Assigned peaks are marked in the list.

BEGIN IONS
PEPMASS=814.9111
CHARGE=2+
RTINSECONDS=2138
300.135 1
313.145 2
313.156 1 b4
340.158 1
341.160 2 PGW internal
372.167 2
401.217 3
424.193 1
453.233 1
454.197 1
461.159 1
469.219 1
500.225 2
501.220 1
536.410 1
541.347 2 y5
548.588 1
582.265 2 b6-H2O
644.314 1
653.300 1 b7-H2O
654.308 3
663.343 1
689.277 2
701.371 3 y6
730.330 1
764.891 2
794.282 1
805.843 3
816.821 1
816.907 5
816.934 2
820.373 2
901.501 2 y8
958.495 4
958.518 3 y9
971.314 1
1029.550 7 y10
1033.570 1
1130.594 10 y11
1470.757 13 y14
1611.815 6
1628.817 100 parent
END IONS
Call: TGPGWTAGSLC(cam)PVVAR, probability 99%
Modifications: carbamidomethylation on C11
Monoisotopic mass: 1627.8141 Da
Mass error: -3.9 ppm
Explained intensity: 72%
Bonds covered: 8 of 15
Precursor neutral mass: 1627.808 Da

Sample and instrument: Sampled organism(s): Caulobacter vibrioides NA1000. Sample conditions: strain: NA1000; medium: PYE. For digestion, trypsin was used. The measurements were made on timsTOF Pro.